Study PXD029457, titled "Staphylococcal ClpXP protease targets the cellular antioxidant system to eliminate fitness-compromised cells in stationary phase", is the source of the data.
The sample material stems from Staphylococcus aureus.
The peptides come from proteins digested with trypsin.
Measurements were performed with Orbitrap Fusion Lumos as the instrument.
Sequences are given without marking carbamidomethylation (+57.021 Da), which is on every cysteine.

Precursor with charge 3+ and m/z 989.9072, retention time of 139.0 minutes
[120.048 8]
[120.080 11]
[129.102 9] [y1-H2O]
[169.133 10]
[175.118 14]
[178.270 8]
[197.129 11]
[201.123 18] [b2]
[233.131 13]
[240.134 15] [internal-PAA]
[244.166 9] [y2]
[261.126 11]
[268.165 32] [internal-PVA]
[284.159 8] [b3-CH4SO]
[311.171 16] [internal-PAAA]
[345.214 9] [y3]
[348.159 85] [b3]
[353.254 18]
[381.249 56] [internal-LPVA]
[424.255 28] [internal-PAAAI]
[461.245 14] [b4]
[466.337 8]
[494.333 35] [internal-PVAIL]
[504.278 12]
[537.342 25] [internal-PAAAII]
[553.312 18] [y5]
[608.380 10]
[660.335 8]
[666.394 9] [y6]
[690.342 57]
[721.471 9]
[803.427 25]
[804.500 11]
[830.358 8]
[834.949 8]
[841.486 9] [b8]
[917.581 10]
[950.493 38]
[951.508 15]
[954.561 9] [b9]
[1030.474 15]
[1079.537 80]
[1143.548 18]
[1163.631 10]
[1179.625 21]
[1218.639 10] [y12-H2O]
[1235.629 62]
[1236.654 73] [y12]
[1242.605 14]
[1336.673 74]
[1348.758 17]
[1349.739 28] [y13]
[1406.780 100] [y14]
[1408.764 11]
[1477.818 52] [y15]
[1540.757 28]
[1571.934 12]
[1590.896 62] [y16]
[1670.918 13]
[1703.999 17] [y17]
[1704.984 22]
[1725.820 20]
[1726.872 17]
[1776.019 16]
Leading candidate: SLM[Oxidation]LPVAILPAAAIIAGIGNTLNALHATPK - 99%
Modifications: oxidation on M3
Molecular formula: C135H231N35O37S
Share of listed intensity explained: 49%
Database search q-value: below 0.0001
Precursor neutral mass: 2966.700 Da
Residues whose order the peaks leave open: S1-L2, P5-I8, P10-A13, G19-A24, H26-A27, P29-K30